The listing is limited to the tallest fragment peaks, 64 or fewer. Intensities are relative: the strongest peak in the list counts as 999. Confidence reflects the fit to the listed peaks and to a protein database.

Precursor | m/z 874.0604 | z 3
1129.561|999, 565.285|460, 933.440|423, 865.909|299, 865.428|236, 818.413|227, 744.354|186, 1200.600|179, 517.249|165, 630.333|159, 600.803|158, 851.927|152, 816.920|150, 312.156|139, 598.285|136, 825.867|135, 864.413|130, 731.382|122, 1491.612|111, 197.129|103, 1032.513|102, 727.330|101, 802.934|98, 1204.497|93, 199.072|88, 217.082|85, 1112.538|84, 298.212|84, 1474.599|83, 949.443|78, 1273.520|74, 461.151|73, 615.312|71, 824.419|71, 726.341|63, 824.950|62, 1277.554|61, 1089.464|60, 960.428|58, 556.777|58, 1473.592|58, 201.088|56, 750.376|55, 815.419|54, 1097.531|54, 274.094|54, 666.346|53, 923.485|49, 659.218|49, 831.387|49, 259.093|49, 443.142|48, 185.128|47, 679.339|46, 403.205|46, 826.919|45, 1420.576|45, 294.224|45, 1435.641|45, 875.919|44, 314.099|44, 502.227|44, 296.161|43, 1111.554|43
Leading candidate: QSATNLESEEDSEAPVDSTLNNNR (very strong)
Mods: none | Calculated monoisotopic mass: 2619.1532 Da | Error: +2.3 ppm | Bond coverage: 16 of 23
Fragment assignments:
  197.129 int(PV)
  199.072 b2-NH3
  201.088 int(EA)
  217.082 int(ES)
  259.093 int(EE)
  312.156 int(PVD)
  403.205 y3
  461.151 int(SEED)
  502.227 b5
  517.249 y4
  556.777 y10-NH3++
  565.285 y10++
  598.285 b6-NH3
  600.803 y11++
  615.312 b6
  630.333 y5
  726.341 b7-H2O
  727.330 b7-NH3
  731.382 y6
  744.354 b7
  818.413 y7
  831.387 b8
  933.440 y8
  960.428 b9
  1032.513 y9
  1089.464 b10
  1111.554 y10-H2O
  1112.538 y10-NH3
  1129.561 y10
  1200.600 y11
  1204.497 b11
  1273.520 b12-H2O
  1420.576 b13
  1473.592 b14-H2O
  1474.599 b14-H2O M+1
  1491.612 b14

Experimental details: The analysed material came from Homo sapiens. The sample: strain: U2OS; material: cells; time: 2 h; extract: TiO2 phosphopeptide enrichment; method: SILAC; Q Exactive; fraction: TiO2 round 2, SCX fraction 02. enzyme=trypsin. Ion dissociation was performed by HCD.